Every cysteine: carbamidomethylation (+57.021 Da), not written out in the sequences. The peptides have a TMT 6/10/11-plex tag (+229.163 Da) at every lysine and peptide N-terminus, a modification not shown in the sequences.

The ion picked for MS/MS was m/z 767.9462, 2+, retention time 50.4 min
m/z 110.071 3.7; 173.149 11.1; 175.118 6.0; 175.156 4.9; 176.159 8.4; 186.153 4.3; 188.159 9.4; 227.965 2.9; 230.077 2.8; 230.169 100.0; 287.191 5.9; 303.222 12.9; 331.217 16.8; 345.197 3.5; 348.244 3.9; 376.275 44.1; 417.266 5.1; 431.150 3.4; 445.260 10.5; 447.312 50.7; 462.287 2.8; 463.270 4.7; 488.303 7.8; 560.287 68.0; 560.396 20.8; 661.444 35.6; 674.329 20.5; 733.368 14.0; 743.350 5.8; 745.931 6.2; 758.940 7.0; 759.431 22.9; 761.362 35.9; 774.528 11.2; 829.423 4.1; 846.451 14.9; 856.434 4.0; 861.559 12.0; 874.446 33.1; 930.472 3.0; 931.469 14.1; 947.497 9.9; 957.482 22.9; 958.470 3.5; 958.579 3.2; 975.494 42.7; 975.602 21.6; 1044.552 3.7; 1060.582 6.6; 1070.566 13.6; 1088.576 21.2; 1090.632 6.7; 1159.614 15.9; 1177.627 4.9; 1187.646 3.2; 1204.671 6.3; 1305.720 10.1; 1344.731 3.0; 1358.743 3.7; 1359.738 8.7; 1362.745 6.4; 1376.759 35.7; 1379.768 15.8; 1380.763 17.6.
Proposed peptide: TNDNSLTIAK 0.99
Modifications: only the fixed ones
Formula: C60[13C]8H117N15[15N]2O22
Monoisotopic mass: 1533.8768 Da
Precursor error: +0.7 ppm
Bonds covered: 9 of 9
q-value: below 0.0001
Residues the ladder does not order: none
Ions assigned:
  230.169 intact tag
  560.287 b3
  447.312 y2
  376.275 y1
  975.494 b7
  761.362 b5
  661.444 y4
  874.446 b6
  957.482 b7-H2O
  759.431 parent-NH3²⁺
  975.602 y7
  1088.576 b8
  560.396 y3
  674.329 b4
  331.217 b1
  1159.614 b9
  846.451 a6
  733.368 a5
  1070.566 b8-H2O
  303.222 a1
  861.559 y6
  774.528 y5
  445.260 b2
  947.497 a7
  488.303 y7²⁺
  758.940 parent-H2O²⁺
  1090.632 y8
  1060.582 a8
  1204.671 y9
  743.350 b5-H2O
  417.266 a2
  856.434 b6-H2O
  958.470 b7-NH3
  431.150 int(NDNS)
  958.579 y7-NH3
  1187.646 y9-NH3
  230.077 int(ND)

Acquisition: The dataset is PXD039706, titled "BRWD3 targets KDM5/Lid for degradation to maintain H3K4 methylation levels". Sample source (organism): Drosophila melanogaster. Recorded for this sample: material: embryos; time: 18-24 h after egg laying; extract: anti-HA immunoprecipitation; mixed conditions: BRWD3-HA IP and Oregon-R control IP, 3 replicates each. Enzyme used for proteolysis: trypsin. Run on Orbitrap Fusion, fragmented with HCD.